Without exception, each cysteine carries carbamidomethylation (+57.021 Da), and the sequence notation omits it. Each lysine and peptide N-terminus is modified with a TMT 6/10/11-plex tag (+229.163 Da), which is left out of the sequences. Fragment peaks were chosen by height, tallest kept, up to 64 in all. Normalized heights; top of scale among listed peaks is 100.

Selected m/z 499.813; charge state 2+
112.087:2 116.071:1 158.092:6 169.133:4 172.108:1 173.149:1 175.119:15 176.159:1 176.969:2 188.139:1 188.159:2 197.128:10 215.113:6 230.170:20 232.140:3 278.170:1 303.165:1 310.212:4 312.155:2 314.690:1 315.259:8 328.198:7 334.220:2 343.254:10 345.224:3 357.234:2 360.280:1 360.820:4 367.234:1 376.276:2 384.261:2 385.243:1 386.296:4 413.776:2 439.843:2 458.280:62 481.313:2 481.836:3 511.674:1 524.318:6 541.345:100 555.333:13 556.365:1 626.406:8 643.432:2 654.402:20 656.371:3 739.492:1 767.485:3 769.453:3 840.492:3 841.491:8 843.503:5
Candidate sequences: {"LDPVIGR": "confident, 99%"}
Monoisotopic mass: 997.6123 Da
Backbone bonds with an ion: 6 of 6
Measured neutral mass: 997.611 Da
Fragment matches: y1 175.119 | y2 232.140 | y3 345.224 | y5 541.345 | y6 656.371 | b1 343.254 | b2 458.280 | b3 555.333 | b4 654.402 | b5 767.485 | y1-NH3 158.092 | y2-NH3 215.113 | y3-NH3 328.198 | y5-NH3 524.318 | a1 315.259 | a4 626.406 | a5 739.492 | int(PV-CO) 169.133 | int(PV) 197.128 | int(PVI) 310.212 | int(DPV) 312.155 | int(PVIG) 367.234 | Imm-R-NH3 112.087 | tag ion 230.170

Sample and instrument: Digest: trypsin. Analysis was carried out on Orbitrap Fusion Lumos.